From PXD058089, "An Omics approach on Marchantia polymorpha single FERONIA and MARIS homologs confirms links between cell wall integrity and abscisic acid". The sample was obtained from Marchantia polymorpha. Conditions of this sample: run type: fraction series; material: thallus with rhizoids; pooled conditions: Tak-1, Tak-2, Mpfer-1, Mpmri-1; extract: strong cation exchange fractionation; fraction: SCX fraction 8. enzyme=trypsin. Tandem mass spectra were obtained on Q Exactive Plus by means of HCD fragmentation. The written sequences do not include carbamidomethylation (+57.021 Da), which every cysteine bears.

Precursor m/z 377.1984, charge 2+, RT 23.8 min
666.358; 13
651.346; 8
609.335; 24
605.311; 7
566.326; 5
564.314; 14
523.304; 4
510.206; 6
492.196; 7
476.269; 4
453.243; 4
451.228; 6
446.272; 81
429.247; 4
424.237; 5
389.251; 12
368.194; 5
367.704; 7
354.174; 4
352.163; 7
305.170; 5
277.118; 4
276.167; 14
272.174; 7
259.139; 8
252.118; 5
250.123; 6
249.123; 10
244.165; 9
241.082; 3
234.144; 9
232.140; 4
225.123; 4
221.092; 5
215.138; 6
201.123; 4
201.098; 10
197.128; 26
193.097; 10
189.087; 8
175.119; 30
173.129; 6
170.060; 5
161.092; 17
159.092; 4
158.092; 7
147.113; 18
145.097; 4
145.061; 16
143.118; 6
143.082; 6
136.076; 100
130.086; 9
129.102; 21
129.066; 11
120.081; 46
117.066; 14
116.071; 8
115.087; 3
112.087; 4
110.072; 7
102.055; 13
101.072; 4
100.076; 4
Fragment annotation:
  112.09 immonium R-NH3
  117.07 a2
  136.08 immonium Y
  145.06 b2
  158.09 y1-NH3
  175.12 y1
  193.10 GY-CO internal
  197.13 IT-H2O internal
  215.14 IT internal
  221.09 GY internal
  259.14 y2-NH3
  276.17 y2
  305.17 y5²⁺
  368.19 precursor-H2O²⁺
  389.25 y3
  429.25 y4-NH3
  446.27 y4
  609.34 y5
  666.36 y6
Peptide candidates:
  SGYGITR (0.99)
Formula: C32H52N10O11 | Explained intensity: 51% | Cleavages seen: 6 of 6 | Measured neutral mass: 752.382 Da | Order not fixed by the main ion series: none